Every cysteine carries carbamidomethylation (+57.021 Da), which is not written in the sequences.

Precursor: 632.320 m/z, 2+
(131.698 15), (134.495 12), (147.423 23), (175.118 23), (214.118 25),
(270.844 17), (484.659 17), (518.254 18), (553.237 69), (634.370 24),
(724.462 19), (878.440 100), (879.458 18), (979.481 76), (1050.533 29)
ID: VNATN[Deamidated]EAFVAAR
Confidence: 0.85
Explained intensity: 57%
Bond coverage: 5 of 11
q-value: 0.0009
Fragment assignments: 175.118 = y1 | 634.370 = y6 | 878.440 = y8 | 979.481 = y9 | 1050.533 = y10 | 214.118 = b2

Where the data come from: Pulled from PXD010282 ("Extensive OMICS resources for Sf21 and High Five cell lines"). The study covers Spodoptera frugiperda and Trichoplusia ni. Recorded for this sample: strain: High Five; material: cells; extract: tryptic peptides, high pH reversed-phase prefractionated; method: MaxQuant Andromeda peak list, HCD FTMS. For digestion, trypsin was used. Charge deconvolution was applied to those fragments whose charge was readable.